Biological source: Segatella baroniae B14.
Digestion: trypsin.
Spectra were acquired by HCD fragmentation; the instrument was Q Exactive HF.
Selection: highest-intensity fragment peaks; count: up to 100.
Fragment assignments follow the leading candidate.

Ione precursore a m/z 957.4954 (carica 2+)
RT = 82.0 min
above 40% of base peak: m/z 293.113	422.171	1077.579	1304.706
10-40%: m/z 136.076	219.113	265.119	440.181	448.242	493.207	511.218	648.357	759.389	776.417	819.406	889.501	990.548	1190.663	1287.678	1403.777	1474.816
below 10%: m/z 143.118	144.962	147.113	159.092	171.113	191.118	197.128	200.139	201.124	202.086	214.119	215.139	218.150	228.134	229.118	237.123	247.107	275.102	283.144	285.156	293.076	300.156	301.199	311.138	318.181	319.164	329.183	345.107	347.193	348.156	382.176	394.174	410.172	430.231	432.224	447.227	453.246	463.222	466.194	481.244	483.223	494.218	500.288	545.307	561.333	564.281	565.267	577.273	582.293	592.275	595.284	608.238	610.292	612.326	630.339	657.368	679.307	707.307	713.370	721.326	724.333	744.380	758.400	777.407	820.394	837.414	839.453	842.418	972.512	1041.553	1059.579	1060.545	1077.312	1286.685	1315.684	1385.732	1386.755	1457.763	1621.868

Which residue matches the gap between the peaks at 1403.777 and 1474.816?
A difference of 71.039 is observed; it matches alanine (A), residue mass 71.037.

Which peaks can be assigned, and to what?
147.113 y1, 218.150 y2, 347.193 y3, 448.242 y4, 648.357 y6, 776.417 y7, 889.501 y8, 990.548 y9, 1077.579 y10, 1190.663 y11, 1304.706 y12, 1403.777 y13, 1474.816 y14, 1621.868 y15, 293.113 b2, 440.181 b3, 511.218 b4, 610.292 b5, 724.333 b6, 837.414 b7, 200.139 y2-H2O, 201.124 y2-NH3, 329.183 y3-H2O, 430.231 y4-H2O, 630.339 y6-H2O, 758.400 y7-H2O, 759.389 y7-NH3, 1059.579 y10-H2O, 1060.545 y10-NH3, 1286.685 y12-H2O, 1287.678 y12-NH3, 1386.755 y13-NH3, 275.102 b2-H2O, 422.171 b3-H2O, 493.207 b4-H2O, 592.275 b5-H2O, 707.307 b6-NH3, 819.406 b7-H2O, 820.394 b7-NH3, 265.119 a2, 483.223 a4, 582.293 a5, 143.118 AV-CO internal, 171.113 AV internal, 191.118 FA-CO internal, 197.128 TL-H2O internal, 214.119 VN internal, 215.139 TL internal, 219.113 FA internal, 228.134 NL internal, 283.144 YF-CO internal, 285.156 AVN internal, 311.138 YF internal, 318.181 FAV internal, 382.176 YFA internal, 432.224 FAVN internal, 481.244 YFAV internal, 136.076 imm(Y)

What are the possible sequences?
EYFAVNLSTLQSLTEAK
Posterior probability: 0.99